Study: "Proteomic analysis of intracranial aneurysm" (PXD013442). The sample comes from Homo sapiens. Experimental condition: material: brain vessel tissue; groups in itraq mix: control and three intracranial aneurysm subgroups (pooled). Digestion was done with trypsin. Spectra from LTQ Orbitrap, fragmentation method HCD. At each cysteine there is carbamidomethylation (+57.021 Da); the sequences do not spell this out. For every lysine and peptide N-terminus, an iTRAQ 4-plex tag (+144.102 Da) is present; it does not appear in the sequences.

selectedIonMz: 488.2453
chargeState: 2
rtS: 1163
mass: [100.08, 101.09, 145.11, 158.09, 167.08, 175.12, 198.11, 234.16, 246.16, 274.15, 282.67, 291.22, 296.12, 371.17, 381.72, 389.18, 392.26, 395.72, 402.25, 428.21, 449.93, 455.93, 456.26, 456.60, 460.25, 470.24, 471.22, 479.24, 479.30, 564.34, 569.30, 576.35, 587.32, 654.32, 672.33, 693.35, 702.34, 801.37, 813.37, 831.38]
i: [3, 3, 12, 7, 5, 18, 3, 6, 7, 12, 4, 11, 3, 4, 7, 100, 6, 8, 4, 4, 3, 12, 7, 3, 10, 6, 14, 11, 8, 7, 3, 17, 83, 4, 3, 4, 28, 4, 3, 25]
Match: EDVPSER
How sure: good
Modifications: only the fixed ones
Calculated monoisotopic mass: 974.4791 Da
Backbone bonds with an ion: 4 of 6
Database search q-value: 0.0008
From protein: Alpha-S1-casein (CSN1S1, P02662)
Protein positions: 99-105
Measured neutral mass: 974.476 Da
Order taken from the database: V3-S5
Annotated peaks: 145.11 tag ion; 158.09 y(1)-NH3; 175.12 y(1); 246.16 a(1); 274.15 b(1); 371.17 b(2)-H2O; 389.18 b(2); 460.25 a(3); 470.24 b(3)-H2O; 471.22 y(4)-NH3; 479.24 precursor-H2O(2+); 569.30 y(5)-H2O; 587.32 y(5); 654.32 b(5)-H2O; 672.33 b(5); 702.34 y(6); 801.37 b(6)